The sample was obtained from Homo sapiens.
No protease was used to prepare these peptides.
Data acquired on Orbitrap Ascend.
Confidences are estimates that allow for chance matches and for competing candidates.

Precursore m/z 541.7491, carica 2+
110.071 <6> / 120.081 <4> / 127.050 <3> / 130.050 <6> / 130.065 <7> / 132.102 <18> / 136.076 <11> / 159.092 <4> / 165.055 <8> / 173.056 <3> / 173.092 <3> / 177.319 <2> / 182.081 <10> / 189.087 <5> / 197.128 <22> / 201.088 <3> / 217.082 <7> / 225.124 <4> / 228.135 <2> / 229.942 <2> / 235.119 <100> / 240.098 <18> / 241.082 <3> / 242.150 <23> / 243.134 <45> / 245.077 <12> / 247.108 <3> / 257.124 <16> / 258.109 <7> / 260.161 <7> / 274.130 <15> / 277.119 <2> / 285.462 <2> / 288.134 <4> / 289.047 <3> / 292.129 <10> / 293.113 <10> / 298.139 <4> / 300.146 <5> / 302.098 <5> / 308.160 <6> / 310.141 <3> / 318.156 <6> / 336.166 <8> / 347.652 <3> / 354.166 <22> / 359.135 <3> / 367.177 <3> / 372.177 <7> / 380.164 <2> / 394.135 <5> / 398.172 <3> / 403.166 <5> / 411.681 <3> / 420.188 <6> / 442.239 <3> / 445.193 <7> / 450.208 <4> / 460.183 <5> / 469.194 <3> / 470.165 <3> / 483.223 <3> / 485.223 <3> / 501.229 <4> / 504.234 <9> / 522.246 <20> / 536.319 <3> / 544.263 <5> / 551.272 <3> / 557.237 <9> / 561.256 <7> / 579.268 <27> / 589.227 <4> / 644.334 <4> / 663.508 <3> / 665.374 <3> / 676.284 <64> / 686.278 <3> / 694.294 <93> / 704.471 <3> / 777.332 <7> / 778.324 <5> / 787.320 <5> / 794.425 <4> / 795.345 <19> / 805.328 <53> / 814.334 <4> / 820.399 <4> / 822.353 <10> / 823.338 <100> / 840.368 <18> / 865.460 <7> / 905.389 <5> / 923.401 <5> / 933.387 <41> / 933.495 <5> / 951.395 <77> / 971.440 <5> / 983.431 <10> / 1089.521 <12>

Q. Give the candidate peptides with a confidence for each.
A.
#1 HPTWGDEQL - 99%

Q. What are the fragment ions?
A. imm(H) = 110.071, y1 = 132.102, imm(W) = 159.092, int GD = 173.056, int DE-28 = 217.082, b2 = 235.119, int EQ-18 = 240.098, y2-18 = 242.150, y2-17 = 243.134, int DE = 245.077, int EQ = 258.109, y2 = 260.161, int TW = 288.134, int GDE = 302.098, b3-18 = 318.156, b3 = 336.166, b6^2 = 347.652, int WGD = 359.135, y3-17 = 372.177, b7-18^2 = 403.166, int TWGD = 460.183, y4 = 504.234, b4 = 522.246, a5 = 551.272, int PTWGD = 557.237, y5 = 561.256, b5 = 579.268, b6-18 = 676.284, int PTWGDE = 686.278, b6 = 694.294, a7 = 795.345, b7-18 = 805.328, b7 = 823.338, a8 = 923.401, b8-18 = 933.387, b8 = 951.395

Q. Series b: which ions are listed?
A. b2, b3, b4, b5, b6, b7 and b8.

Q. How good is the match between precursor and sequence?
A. Calculated m/z: 541.7487; error: +0.7 ppm.

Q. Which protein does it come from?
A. Prostaglandin G/H synthase 1 (PTGS1, P23219), residues 319 to 327.